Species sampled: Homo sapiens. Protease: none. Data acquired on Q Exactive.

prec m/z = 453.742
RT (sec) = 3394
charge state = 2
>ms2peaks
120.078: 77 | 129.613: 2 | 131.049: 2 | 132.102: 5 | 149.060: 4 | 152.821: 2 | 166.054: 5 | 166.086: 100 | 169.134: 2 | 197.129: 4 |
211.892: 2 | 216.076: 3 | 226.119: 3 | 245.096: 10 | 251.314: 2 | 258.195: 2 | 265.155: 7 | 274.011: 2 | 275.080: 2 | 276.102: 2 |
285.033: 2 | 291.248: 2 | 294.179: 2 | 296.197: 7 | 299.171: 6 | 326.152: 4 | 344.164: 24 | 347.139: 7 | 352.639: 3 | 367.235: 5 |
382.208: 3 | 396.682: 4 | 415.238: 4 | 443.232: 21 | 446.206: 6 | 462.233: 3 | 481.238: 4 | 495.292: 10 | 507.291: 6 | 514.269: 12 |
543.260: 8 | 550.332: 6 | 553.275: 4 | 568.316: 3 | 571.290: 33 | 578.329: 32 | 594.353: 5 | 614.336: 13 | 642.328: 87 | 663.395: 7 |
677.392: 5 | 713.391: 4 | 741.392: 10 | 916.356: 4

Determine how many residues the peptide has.
9 residues long.

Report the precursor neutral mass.
The m/z less the proton mass (1.00728), all multiplied by 2, is 905.469 Da.

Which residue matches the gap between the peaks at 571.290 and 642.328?
Peak-to-peak difference 71.038; matches alanine (A), residue mass 71.037.

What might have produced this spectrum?
#1 M[+15.9949]PVVAGAVF [99%]

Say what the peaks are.
166.086: y1
265.155: y2
245.096: b2
344.164: b3
443.232: b4
514.269: b5
571.290: b6
642.328: b7
741.392: b8
326.152: b3-H2O
507.291: b6-CH4SO
553.275: b6-H2O
578.329: b7-CH4SO
415.238: a4
614.336: a7
169.134: PV-CO internal
197.129: PV internal
296.197: PVV internal
299.171: VAGA internal
367.235: PVVA internal
495.292: PVVAGA internal

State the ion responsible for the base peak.
Ion y1 is the peak at m/z 166.086: the last residue (F), charge 1+.

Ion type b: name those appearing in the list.
b2, b3, b4, b5, b6, b7 and b8.